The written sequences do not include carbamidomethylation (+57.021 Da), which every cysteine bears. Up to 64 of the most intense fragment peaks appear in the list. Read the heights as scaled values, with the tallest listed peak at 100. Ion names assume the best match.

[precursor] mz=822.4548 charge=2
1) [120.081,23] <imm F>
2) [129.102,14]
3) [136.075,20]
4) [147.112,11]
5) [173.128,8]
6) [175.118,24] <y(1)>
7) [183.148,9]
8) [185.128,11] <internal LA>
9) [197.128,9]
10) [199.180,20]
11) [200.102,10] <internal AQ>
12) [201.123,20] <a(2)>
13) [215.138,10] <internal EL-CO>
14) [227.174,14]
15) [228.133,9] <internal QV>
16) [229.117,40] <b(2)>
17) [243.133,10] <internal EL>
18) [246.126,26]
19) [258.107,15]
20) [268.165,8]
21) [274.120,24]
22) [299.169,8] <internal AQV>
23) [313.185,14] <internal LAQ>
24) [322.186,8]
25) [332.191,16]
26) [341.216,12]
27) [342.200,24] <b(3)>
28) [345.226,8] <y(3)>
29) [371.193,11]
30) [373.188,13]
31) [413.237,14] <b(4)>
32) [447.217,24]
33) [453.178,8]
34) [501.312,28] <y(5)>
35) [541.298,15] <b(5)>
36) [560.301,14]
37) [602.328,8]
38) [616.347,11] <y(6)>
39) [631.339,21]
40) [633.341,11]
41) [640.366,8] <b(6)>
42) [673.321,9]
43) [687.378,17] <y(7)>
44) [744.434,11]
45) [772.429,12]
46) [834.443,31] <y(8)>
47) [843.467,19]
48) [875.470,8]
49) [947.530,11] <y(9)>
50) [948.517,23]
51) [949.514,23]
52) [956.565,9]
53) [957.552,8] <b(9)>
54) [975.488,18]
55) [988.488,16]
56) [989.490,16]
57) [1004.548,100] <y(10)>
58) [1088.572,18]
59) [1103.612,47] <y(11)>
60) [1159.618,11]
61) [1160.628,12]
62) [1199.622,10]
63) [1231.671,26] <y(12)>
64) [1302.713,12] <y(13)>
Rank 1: VELAQVGLFADGVAVR
Confidence: 99%
Mods: none; Formula: C74H122N20O22; Calculated monoisotopic mass: 1642.9043 Da; Cleavages seen: 12 of 15; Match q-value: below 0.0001

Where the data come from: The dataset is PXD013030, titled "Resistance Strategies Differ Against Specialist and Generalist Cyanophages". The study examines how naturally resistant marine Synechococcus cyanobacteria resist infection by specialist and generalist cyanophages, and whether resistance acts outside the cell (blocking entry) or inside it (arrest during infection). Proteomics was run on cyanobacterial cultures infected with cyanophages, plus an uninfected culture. Sample conditions: organism: Synechococcus; treatment: cyanophage infection. The enzyme used for digestion was trypsin. Mass spectrometer Q Exactive, fragmentation HCD.